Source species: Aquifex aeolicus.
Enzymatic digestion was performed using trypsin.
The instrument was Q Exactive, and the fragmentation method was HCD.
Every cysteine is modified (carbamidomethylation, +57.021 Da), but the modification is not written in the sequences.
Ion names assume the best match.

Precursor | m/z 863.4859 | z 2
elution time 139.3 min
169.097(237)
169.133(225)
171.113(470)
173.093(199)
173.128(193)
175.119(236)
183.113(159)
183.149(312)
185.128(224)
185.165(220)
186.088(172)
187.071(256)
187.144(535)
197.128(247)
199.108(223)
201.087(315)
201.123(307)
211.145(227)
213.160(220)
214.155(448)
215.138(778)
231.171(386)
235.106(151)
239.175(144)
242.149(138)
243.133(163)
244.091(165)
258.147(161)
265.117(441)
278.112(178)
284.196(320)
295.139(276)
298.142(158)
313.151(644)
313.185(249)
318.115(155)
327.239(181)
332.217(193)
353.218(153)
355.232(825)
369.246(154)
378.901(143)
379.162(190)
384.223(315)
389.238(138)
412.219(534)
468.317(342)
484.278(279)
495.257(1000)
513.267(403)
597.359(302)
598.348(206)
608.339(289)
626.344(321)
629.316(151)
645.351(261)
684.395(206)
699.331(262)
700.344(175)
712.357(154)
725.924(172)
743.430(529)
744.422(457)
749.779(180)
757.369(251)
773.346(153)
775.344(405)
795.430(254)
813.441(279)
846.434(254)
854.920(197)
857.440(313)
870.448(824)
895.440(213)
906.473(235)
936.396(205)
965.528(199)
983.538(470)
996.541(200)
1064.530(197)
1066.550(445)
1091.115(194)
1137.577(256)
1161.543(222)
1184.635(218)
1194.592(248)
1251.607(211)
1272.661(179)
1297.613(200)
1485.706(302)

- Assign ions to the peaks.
  231.171 y2, 332.217 y3, 743.430 y7, 171.113 b2, 284.196 b3, 355.232 b4, 468.317 b5, 597.359 b6, 684.395 b7, 813.441 b8, 870.448 b9, 983.538 b10, 213.160 y2-H2O, 795.430 b8-H2O, 965.528 b10-H2O, 327.239 a4, 295.139 internal PTN-H2O, 313.151 internal PTN, 412.219 internal PTNV, 513.267 internal PTNVT

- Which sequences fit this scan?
  AVIALESEGIPTNVTLV [99%]

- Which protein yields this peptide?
  Probable transaldolase (tal, O66520), residues 93 to 109.